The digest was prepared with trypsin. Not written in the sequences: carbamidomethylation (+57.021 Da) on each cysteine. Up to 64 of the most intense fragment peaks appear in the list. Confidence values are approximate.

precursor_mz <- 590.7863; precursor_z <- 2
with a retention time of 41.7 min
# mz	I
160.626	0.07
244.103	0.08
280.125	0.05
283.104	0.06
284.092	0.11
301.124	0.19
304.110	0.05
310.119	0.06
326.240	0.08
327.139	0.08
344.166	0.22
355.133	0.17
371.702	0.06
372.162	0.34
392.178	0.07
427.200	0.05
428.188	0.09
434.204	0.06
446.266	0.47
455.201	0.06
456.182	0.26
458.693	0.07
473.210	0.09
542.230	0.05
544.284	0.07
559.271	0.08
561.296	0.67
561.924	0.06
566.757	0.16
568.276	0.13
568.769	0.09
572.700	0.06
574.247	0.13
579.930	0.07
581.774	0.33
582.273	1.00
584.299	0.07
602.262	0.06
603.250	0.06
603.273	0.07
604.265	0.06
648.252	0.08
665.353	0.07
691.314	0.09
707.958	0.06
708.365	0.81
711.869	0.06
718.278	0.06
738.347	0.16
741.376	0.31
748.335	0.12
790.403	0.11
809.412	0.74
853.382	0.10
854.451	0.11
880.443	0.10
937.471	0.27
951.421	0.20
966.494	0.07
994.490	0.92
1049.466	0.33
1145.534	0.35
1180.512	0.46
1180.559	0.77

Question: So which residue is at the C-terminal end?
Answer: R, arginine.

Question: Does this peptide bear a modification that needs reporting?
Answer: No reportable modification.

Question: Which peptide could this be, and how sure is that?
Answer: WGGATFDASLR
Certainty: 0.99

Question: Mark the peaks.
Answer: {"244.103": "b2", "301.124": "b3", "344.166": "a4", "372.162": "b4", "446.266": "y4", "455.201": "b5-H2O", "473.210": "b5", "561.296": "y5", "581.774": "parent-H2O²⁺", "582.273": "parent-NH3²⁺", "602.262": "b6-H2O", "708.365": "y6", "809.412": "y7", "880.443": "y8", "937.471": "y9", "994.490": "y10", "1180.559": "parent"}

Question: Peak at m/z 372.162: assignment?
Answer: The ion observed at m/z 372.162 is b4. It represents the first 4 residues (WGGA), charge 1+.